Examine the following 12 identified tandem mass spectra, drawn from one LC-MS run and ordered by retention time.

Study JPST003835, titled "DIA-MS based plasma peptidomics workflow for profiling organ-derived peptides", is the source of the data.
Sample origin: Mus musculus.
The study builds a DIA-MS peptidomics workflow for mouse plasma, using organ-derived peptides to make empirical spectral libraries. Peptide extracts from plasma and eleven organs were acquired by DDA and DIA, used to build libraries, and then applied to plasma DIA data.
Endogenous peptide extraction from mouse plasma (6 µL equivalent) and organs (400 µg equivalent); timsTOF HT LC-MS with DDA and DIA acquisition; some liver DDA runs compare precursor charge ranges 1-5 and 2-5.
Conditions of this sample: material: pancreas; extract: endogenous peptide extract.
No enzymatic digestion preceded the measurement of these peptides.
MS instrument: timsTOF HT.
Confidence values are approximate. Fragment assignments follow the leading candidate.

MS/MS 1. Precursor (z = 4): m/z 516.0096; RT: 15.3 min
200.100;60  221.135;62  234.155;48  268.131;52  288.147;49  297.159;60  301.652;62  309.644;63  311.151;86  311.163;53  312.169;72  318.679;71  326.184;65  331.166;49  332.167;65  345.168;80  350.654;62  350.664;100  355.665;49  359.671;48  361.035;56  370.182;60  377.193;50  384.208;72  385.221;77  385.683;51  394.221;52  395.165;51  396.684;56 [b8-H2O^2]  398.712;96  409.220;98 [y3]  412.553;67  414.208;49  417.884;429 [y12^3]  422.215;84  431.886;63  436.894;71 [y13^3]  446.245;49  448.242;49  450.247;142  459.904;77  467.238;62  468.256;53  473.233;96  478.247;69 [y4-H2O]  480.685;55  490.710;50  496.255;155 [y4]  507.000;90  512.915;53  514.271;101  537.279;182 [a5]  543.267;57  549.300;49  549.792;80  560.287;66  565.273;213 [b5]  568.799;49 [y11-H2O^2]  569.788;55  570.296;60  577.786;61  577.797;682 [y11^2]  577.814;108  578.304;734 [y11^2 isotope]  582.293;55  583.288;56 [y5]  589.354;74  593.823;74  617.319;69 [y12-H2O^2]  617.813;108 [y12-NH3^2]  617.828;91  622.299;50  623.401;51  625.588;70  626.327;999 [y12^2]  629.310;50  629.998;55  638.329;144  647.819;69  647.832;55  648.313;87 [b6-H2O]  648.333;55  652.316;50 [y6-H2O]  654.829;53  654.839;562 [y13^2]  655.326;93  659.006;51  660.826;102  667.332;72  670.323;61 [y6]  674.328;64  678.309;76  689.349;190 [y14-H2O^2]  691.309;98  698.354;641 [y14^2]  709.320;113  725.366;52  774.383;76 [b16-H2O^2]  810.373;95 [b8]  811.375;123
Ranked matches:
* SSRSFTSGPGARISSSSFSR [90%]
Elemental formula: C85H137N29O31 | Matched intensity: 52% | Bonds covered: 9 of 19 | From protein: Keratin, type II cytoskeletal 8 (Krt8, P11679)

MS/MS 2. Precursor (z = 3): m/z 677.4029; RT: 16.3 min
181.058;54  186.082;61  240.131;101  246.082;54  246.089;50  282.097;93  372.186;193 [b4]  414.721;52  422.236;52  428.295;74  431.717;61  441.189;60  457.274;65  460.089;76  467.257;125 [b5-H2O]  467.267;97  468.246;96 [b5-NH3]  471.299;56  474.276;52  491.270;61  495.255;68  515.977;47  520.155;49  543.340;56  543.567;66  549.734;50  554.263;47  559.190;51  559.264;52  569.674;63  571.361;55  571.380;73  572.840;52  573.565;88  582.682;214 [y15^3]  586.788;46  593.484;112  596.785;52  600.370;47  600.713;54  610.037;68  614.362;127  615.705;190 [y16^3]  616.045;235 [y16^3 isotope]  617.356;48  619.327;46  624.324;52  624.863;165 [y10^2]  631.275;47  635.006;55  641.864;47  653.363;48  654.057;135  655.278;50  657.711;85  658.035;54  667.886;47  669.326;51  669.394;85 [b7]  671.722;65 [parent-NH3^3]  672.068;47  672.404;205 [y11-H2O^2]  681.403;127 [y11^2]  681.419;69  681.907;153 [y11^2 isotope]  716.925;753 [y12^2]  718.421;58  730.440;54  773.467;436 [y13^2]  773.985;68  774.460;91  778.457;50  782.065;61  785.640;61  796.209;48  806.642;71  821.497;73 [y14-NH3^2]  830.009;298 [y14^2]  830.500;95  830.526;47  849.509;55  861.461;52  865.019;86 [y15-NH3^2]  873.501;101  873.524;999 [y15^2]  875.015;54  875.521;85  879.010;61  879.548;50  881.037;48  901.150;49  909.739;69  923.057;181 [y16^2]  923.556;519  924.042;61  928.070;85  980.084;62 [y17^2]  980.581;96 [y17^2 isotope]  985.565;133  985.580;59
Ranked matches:
* ANVSLLALYKGKKERPRS [99%]
Elemental formula: C90H156N28O25 | Matched intensity: 47% | Bonds covered: 8 of 17 | From protein: Small ribosomal subunit protein uS12 (Rps23, P62267)

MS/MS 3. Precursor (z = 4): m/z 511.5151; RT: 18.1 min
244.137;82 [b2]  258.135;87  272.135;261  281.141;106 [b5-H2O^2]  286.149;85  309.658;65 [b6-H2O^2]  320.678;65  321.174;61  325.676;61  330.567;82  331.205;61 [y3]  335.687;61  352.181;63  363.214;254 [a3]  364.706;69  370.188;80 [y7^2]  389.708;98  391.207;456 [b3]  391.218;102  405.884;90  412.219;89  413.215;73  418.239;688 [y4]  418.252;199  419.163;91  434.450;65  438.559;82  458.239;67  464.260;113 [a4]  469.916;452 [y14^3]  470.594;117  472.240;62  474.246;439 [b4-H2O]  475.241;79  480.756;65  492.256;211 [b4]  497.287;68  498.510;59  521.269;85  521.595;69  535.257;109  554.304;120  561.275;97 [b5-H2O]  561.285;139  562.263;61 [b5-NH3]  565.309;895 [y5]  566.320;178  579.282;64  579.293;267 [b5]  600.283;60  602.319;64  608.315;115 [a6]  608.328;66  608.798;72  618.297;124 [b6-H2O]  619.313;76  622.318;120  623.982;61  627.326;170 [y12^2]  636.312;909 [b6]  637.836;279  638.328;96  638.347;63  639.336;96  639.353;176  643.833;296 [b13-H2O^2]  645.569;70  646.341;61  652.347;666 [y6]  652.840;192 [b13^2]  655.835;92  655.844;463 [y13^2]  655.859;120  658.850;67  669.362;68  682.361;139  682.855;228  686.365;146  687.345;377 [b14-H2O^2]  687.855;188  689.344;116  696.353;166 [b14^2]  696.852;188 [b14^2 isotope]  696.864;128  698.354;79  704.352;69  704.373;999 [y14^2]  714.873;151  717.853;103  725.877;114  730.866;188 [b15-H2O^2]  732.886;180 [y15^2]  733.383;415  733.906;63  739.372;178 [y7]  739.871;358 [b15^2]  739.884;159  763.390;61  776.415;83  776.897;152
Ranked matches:
* RSFTSGPGARISSSSFSRVG [99%]
Elemental formula: C86H139N29O29 | Matched intensity: 58% | Bonds covered: 12 of 19 | From protein: Keratin, type II cytoskeletal 8 (Krt8, P11679)

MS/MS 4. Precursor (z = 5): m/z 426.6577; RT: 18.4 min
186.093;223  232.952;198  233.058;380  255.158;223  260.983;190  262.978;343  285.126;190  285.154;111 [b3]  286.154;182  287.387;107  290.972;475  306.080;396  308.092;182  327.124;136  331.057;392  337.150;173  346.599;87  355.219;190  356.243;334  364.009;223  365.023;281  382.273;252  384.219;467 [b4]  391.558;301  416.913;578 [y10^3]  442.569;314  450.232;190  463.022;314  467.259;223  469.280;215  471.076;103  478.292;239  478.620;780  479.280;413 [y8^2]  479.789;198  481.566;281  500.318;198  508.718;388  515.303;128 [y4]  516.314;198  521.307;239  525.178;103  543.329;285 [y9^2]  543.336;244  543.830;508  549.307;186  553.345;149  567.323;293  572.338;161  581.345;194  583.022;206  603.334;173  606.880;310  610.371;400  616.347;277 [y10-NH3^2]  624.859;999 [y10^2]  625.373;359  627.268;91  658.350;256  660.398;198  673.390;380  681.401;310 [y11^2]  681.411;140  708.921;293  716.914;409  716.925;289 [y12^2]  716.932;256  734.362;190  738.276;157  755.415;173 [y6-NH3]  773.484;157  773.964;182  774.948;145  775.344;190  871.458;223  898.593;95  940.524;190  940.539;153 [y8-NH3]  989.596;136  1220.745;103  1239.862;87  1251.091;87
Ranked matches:
* VANVSLLALYKGKKERPRS [90%]
Elemental formula: C95H165N29O26 | Matched intensity: 20% | Bonds covered: 8 of 18 | From protein: Small ribosomal subunit protein uS12 (Rps23, P62267)

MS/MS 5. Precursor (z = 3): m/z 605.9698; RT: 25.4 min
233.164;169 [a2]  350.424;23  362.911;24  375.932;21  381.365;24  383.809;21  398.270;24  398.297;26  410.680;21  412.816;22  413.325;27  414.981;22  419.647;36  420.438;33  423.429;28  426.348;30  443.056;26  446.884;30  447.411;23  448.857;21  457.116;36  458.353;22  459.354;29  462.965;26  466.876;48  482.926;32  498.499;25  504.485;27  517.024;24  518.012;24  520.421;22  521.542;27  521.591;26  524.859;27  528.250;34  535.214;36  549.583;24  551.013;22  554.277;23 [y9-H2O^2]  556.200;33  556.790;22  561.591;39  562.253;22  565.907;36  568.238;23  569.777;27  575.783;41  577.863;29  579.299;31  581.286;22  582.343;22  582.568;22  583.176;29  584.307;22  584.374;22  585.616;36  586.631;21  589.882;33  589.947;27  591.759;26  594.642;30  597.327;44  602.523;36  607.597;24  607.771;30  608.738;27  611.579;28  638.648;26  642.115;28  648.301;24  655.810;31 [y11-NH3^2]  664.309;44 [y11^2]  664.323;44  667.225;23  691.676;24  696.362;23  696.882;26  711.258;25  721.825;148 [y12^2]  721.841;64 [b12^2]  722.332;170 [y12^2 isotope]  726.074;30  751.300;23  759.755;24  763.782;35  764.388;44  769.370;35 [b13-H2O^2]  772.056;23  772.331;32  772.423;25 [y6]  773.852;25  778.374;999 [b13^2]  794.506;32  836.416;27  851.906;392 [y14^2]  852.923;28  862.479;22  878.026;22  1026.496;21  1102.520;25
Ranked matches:
* IFIDSDHTDNQRILE [90%]
Elemental formula: C78H122N22O28 | Matched intensity: 46% | Bonds covered: 6 of 14 | From protein: Protein disulfide-isomerase (P4hb, P09103)

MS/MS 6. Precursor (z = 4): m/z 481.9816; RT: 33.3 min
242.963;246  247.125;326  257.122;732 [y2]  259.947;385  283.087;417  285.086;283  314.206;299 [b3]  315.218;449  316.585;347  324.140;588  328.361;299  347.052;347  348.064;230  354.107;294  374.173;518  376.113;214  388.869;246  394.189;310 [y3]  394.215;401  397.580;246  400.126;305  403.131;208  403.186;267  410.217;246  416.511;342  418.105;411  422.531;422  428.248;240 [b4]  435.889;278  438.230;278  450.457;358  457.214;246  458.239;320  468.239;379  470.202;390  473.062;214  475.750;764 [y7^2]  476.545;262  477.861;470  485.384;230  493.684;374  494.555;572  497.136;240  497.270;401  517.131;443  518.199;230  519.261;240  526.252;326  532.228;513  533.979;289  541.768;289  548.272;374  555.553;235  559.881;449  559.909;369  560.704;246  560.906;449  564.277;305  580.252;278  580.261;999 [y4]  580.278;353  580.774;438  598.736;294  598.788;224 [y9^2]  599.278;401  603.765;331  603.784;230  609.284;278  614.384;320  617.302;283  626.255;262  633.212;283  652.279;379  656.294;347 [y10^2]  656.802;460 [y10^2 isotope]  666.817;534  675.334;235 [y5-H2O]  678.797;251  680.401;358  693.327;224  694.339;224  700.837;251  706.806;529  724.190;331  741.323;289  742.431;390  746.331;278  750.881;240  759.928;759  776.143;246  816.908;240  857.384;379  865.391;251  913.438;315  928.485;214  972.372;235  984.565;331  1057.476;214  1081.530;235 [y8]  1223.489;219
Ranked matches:
* IVTNWDDMEKIWHHT [90%]
Elemental formula: C87H125N23O25S | Matched intensity: 14% | Bonds covered: 9 of 14

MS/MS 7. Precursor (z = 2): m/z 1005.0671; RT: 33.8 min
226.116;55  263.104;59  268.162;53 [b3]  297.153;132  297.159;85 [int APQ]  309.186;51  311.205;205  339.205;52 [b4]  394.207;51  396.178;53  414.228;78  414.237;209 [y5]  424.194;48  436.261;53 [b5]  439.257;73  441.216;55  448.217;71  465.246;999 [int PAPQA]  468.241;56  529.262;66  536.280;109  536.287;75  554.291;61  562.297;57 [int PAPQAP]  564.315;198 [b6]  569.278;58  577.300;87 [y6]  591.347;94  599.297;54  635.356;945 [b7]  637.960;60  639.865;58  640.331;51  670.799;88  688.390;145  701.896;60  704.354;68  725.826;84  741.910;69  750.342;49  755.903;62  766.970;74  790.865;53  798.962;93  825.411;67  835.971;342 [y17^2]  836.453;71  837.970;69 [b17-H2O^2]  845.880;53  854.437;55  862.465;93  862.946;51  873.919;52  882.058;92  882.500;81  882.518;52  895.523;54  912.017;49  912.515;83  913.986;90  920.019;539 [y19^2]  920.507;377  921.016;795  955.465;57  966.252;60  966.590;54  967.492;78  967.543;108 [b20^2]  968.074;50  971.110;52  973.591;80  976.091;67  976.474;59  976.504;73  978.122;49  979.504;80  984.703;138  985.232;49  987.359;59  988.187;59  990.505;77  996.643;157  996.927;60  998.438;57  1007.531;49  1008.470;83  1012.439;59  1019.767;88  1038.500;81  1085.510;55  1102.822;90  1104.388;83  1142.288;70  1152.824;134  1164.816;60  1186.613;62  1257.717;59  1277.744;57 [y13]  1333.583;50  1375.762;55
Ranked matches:
* AVPAPQAPPPPPKALYPGALG [98%]
Elemental formula: C96H149N23O24 | Matched intensity: 35% | Bonds covered: 10 of 20 | From protein: Protein PRRC2A (Prrc2a, Q7TSC1)

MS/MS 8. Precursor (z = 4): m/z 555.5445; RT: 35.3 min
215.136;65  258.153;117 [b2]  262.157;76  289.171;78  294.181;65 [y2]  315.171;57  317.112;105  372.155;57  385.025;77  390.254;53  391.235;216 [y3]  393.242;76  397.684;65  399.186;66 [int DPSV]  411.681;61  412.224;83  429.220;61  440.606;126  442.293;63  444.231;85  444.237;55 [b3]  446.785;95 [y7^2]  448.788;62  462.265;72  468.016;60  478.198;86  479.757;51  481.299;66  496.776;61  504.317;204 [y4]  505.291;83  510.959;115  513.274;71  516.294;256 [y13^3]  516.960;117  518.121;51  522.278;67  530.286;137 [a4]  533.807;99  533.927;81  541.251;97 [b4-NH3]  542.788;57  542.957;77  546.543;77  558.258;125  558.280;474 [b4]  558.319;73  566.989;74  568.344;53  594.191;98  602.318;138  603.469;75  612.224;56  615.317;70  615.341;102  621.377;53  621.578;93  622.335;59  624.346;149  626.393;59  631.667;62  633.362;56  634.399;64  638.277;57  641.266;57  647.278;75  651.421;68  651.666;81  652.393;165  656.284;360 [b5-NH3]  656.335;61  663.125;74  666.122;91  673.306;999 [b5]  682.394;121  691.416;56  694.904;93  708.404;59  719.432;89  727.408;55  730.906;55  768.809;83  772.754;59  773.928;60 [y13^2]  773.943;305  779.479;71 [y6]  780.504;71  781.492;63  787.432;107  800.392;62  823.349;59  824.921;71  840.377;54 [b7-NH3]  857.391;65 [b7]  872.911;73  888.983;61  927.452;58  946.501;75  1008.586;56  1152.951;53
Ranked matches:
* RTWNDPSVQQDIKFLPFK [99%]
Elemental formula: C103H155N27O28 | Matched intensity: 34% | Bonds covered: 10 of 17 | From protein: Endoplasmic reticulum chaperone BiP (Hspa5, P20029)

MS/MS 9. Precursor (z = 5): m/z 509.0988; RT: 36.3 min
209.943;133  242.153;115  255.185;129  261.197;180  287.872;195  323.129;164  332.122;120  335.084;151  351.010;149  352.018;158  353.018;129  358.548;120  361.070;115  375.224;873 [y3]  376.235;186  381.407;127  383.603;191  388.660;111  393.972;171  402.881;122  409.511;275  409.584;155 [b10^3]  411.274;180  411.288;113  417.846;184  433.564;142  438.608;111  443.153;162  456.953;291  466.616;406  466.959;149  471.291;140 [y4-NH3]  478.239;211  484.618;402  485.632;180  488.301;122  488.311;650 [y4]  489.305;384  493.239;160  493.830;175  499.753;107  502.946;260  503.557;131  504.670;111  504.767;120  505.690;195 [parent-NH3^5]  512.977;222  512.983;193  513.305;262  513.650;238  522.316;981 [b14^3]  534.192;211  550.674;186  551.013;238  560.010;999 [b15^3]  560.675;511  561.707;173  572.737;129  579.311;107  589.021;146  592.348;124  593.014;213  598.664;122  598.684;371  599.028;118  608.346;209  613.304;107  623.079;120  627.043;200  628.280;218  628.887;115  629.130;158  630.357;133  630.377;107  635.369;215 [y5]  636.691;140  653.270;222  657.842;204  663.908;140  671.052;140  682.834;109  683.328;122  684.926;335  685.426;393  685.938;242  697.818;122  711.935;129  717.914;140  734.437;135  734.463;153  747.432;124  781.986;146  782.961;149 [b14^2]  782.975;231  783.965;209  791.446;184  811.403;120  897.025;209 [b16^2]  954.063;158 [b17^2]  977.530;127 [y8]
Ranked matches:
* ETRKRKGLKEGIPALDNFLDKL [90%]
Elemental formula: C113H193N33O33 | Matched intensity: 23% | Bonds covered: 7 of 21 | From protein: Elongation factor 2 (Eef2, P58252)

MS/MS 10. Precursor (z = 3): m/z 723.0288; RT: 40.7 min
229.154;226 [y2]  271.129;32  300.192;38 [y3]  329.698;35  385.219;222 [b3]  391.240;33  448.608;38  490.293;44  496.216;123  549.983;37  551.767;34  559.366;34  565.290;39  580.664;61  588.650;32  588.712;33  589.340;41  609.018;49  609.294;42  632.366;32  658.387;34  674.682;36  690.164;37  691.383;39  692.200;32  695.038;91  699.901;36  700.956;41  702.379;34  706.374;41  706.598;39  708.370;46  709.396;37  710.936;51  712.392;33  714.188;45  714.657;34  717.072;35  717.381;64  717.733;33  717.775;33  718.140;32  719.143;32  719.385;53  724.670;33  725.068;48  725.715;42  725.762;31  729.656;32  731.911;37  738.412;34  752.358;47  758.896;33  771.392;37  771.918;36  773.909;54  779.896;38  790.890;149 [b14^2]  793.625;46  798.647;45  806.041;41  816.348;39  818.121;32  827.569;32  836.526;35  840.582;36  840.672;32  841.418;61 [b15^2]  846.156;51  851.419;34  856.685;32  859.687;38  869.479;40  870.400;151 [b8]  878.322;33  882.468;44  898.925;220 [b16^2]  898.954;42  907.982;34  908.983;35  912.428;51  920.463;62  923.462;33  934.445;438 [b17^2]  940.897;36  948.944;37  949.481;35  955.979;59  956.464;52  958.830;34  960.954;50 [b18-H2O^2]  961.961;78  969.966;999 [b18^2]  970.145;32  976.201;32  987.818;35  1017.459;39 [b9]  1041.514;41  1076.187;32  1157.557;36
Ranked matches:
* RLDPSDADFVDVIHTDAAPL [90%]
Elemental formula: C95H147N25O33 | Matched intensity: 42% | Bonds covered: 8 of 19 | From protein: Inactive pancreatic lipase-related protein 1 (Pnliprp1, Q5BKQ4)

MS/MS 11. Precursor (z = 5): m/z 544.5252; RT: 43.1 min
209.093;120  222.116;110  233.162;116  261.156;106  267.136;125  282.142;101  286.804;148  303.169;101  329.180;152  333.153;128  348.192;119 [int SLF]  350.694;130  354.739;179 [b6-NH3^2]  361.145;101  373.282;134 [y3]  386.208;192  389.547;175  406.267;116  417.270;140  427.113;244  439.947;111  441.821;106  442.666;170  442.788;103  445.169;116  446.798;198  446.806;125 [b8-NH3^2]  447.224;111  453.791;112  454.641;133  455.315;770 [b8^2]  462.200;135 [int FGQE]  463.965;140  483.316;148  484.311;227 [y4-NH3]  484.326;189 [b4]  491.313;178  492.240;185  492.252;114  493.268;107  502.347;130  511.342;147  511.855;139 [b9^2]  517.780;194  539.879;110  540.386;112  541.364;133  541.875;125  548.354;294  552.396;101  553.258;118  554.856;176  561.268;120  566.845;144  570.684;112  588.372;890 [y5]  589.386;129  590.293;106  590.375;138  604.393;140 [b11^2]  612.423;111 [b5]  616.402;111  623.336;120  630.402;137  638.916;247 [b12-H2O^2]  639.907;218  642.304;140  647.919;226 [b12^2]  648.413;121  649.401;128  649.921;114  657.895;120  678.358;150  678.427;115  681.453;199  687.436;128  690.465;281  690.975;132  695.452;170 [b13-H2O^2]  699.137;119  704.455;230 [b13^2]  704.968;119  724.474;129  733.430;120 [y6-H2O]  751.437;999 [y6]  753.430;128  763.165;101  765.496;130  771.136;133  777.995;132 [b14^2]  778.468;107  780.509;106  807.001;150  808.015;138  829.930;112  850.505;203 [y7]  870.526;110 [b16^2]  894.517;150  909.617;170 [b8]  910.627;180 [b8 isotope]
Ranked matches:
* KNKLKLALIGQSLFGQEVYSQLLK [99%]
Elemental formula: C126H212N32O34 | Matched intensity: 36% | Bonds covered: 13 of 23 | From protein: Mitochondrial 10-formyltetrahydrofolate dehydrogenase (Aldh1l2, Q8K009)

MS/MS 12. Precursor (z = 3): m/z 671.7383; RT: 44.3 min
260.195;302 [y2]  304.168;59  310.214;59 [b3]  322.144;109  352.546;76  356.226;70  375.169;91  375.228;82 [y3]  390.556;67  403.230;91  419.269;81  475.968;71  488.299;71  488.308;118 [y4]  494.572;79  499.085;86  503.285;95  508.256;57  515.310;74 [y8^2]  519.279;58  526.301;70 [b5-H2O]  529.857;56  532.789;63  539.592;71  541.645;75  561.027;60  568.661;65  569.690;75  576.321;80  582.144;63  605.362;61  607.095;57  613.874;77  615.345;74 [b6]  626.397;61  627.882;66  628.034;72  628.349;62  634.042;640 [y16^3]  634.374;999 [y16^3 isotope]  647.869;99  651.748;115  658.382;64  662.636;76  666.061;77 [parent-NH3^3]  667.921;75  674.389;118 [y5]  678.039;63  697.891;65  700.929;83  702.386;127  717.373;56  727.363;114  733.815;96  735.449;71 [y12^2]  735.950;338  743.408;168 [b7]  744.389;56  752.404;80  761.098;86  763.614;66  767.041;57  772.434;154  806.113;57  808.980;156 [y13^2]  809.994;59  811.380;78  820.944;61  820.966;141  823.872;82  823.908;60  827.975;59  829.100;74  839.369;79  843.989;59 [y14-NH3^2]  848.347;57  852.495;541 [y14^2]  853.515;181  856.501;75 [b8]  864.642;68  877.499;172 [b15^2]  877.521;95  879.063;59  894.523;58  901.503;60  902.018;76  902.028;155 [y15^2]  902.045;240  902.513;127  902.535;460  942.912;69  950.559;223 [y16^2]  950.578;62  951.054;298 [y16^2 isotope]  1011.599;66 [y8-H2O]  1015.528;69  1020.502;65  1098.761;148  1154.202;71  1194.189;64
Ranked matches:
* LPVSFAQLKNLKWLDLK [99%]
Elemental formula: C97H157N23O23 | Matched intensity: 40% | Bonds covered: 13 of 16 | From protein: Leucine-rich repeat-containing protein 59 (Lrrc59, Q922Q8)